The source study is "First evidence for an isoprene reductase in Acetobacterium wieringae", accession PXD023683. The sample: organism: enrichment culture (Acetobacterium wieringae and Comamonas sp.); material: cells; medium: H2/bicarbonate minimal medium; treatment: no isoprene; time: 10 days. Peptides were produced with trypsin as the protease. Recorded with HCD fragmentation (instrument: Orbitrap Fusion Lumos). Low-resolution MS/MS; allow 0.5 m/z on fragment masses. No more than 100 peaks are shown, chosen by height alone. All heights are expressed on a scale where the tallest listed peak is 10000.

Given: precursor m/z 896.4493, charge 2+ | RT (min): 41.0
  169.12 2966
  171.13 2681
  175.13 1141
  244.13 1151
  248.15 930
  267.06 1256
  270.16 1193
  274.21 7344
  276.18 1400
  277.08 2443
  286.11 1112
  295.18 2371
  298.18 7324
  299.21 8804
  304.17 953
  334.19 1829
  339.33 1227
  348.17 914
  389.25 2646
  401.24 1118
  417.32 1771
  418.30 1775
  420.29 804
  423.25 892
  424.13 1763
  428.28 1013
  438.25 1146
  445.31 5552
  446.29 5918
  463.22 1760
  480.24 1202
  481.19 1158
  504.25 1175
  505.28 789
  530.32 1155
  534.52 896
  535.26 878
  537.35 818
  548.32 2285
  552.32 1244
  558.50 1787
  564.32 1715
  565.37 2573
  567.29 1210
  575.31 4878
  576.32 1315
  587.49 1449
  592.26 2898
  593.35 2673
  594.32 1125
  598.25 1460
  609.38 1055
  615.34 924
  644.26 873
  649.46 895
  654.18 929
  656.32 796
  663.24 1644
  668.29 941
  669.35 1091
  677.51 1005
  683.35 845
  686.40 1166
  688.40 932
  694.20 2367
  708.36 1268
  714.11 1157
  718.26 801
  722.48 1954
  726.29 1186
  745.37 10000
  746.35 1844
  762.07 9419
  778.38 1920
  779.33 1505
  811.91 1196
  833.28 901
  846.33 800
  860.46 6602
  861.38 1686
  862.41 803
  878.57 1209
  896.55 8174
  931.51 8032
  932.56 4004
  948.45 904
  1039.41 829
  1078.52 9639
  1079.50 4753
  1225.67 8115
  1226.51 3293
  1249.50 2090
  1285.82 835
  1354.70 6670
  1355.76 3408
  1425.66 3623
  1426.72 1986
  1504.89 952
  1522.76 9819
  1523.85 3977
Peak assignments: y1 +R 175.13, y2 +V 274.21, y3 +D 389.25, y4 +D 504.25, y5 +A 575.31, y6 +L 688.40, y7 +G 745.37, y8 +D 860.46, y9 +A 931.51, y10 +F 1078.52, y11 +F 1225.67, y12 +E 1354.70, y13 +A 1425.66, y14 +P 1522.76, y14^2+ 762.07, b2 +IG 171.13, b3 +V 270.16, b5 +PA 438.25, b6 +E 567.29, b5-H2O 420.29, a4 339.33, a7 686.40, y5 iso1 576.32, y7 iso1 746.35, y8 iso1 861.38, y10 iso1 1079.50, y11 iso1 1226.51, y12 iso1 1355.76, y13 iso1 1426.72, y14 iso1 1523.85
Plausible peptides: {"IGVPAEFFADGLADDVR": "99%"}
Formula: C81H122N20O26 | Theoretical neutral mass: 1790.8839 Da | Explained intensity: 49% | Precursor neutral mass: 1790.884 Da | Residues whose order the peaks leave open: I1-G2